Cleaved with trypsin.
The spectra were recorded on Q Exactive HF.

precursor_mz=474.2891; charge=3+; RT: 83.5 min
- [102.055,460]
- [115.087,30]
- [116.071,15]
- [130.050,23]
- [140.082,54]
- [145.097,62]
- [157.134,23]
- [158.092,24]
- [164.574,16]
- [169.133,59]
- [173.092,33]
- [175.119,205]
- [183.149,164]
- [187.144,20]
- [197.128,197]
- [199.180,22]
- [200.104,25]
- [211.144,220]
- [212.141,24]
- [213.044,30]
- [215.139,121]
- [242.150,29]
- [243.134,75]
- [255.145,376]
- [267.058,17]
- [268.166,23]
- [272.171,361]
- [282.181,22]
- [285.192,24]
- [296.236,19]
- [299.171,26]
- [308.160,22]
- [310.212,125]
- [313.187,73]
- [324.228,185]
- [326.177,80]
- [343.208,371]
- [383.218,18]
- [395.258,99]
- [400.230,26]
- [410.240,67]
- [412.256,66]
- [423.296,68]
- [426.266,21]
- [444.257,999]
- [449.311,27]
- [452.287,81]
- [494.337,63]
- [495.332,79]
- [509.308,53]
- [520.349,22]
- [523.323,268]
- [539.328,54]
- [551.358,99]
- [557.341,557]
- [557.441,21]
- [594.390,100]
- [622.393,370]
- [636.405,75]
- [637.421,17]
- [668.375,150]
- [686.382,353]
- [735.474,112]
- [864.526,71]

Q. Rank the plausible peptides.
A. VPIIAGAIELTAPR
Certainty: 0.99

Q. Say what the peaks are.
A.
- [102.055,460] [immonium E]
- [115.087,30] [?]
- [116.071,15] [?]
- [130.050,23] [?]
- [140.082,54] [?]
- [145.097,62] [internal TA-28]
- [157.134,23] [?]
- [158.092,24] [y1-17]
- [164.574,16] [?]
- [169.133,59] [a2]
- [173.092,33] [internal TA]
- [175.119,205] [y1]
- [183.149,164] [internal PI-28]
- [187.144,20] [internal LT-28]
- [197.128,197] [b2]
- [199.180,22] [?]
- [200.104,25] [internal AGA]
- [211.144,220] [internal PI]
- [212.141,24] [?]
- [213.044,30] [?]
- [215.139,121] [internal LT]
- [242.150,29] [internal IAG]
- [243.134,75] [internal IE]
- [255.145,376] [y2-17]
- [267.058,17] [?]
- [268.166,23] [?]
- [272.171,361] [y2]
- [282.181,22] [?]
- [285.192,24] [?]
- [296.236,19] [?]
- [299.171,26] [?]
- [308.160,22] [?]
- [310.212,125] [b3]
- [313.187,73] [internal IAGA]
- [324.228,185] [internal PII]
- [326.177,80] [y3-17]
- [343.208,371] [y3]
- [383.218,18] [?]
- [395.258,99] [?]
- [400.230,26] [?]
- [410.240,67] [?]
- [412.256,66] [?]
- [423.296,68] [b4]
- [426.266,21] [?]
- [444.257,999] [y4]
- [449.311,27] [?]
- [452.287,81] [internal PIIAG]
- [494.337,63] [b5]
- [495.332,79] [?]
- [509.308,53] [?]
- [520.349,22] [?]
- [523.323,268] [internal PIIAGA]
- [539.328,54] [y5-18]
- [551.358,99] [b6]
- [557.341,557] [y5]
- [557.441,21] [?]
- [594.390,100] [?]
- [622.393,370] [b7]
- [636.405,75] [?]
- [637.421,17] [?]
- [668.375,150] [y6-18]
- [686.382,353] [y6]
- [735.474,112] [b8]
- [864.526,71] [b9]